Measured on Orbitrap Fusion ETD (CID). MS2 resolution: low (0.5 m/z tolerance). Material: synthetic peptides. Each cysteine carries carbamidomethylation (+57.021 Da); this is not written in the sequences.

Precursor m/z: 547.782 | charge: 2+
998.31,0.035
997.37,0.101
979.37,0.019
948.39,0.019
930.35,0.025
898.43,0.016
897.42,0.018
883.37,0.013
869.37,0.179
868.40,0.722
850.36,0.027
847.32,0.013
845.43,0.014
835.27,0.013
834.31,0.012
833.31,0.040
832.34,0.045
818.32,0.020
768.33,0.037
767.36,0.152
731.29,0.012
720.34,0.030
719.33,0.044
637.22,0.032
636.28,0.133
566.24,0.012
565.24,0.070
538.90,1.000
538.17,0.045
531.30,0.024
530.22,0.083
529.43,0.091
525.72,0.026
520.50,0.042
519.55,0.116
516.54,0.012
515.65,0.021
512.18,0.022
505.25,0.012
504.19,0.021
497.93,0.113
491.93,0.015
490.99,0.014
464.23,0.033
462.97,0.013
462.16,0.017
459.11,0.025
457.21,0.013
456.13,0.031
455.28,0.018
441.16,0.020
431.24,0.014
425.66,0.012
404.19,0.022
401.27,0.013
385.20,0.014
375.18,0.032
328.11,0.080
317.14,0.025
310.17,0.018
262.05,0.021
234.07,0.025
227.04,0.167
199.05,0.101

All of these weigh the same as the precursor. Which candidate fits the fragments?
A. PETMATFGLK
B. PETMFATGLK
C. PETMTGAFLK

Option: A; peptide: PETMATFGLK.

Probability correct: 0.99
Fragment ions: {"317.14": "y3", "464.23": "y4", "565.24": "y5", "636.28": "y6", "767.36": "y7", "868.40": "y8", "997.37": "y9", "227.04": "b2", "328.11": "b3", "459.11": "b4", "948.39": "b9", "375.18": "y7-H2O²⁺", "850.36": "y8-H2O", "512.18": "b5-H2O", "930.35": "b9-H2O", "199.05": "a2", "538.90": "p-H2O²⁺", "566.24": "y5 isotope", "637.22": "y6 isotope", "768.33": "y7 isotope", "869.37": "y8 isotope", "998.31": "y9 isotope"}